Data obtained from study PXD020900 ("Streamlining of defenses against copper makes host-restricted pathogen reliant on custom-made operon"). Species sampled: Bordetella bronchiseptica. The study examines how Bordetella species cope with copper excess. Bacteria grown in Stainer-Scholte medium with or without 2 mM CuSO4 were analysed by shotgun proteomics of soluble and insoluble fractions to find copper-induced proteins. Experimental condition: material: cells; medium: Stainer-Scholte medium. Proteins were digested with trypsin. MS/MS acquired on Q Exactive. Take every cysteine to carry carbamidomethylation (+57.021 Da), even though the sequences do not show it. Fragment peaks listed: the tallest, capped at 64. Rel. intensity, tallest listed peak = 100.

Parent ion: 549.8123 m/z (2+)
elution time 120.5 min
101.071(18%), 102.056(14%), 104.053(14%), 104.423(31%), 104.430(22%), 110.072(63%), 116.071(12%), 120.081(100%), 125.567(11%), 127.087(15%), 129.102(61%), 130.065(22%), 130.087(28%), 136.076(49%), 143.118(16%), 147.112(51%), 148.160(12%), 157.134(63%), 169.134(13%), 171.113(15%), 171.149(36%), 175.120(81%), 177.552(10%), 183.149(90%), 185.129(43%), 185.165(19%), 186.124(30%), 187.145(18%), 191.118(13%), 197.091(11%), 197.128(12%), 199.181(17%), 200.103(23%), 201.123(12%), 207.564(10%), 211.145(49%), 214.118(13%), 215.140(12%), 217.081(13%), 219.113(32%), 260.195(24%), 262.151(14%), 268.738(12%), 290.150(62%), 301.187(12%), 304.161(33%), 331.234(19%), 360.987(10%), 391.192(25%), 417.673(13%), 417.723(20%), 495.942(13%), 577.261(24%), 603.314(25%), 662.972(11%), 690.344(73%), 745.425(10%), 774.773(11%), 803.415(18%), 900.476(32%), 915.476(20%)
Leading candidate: VVPILADESR
Posterior probability: 99%
Elemental formula: C48H83N13O16
Mass error: +1.8 ppm
Matched intensity: 19%
Bonds covered: 7 of 9
Protein match: Pyruvate dehydrogenase E1 component (aceE, A0ABR4RFW5)
Position in protein: 528-537
Taxon: Bordetella bronchiseptica
Precursor neutral mass: 1097.610 Da
Residues the ladder does not order: A6-D7
Peak annotations: y1 (175.120); y2 (262.151); y3 (391.192); y5 (577.261); y6 (690.344); y7 (803.415); y8 (900.476); a2 (171.149); Imm-E (102.056)